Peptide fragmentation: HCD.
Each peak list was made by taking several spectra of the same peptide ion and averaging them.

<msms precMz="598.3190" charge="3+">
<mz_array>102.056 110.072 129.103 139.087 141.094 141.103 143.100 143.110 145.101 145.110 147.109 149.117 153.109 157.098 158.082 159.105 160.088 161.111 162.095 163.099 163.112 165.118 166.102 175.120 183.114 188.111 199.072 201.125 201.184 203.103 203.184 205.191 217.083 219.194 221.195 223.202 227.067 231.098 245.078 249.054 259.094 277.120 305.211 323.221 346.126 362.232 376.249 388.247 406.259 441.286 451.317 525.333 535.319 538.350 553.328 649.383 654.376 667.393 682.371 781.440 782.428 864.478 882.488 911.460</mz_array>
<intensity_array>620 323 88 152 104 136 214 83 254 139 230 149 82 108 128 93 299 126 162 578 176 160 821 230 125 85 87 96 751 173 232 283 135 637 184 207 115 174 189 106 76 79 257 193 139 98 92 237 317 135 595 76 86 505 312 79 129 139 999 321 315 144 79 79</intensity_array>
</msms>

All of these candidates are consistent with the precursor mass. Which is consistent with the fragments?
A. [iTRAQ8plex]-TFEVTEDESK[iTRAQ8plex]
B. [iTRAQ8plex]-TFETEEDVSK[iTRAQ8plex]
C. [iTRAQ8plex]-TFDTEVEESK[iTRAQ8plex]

Answer: A ([iTRAQ8plex]-TFEVTEDESK[iTRAQ8plex]).

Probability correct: 99%
Fragment matches: {"y1+": 451.317, "y2+": 538.350, "y3+": 667.393, "y5+": 911.460, "b1+": 406.259, "b2+": 553.328, "b3+": 682.371, "b4+": 781.440, "b5+": 882.488, "y3-H2O+": 649.383, "b2-H2O+": 535.319, "b5-H2O+": 864.478, "a2+": 525.333, "a3+": 654.376, "int. TED": 346.126, "immonium E": 102.056, "tag ion": 305.211}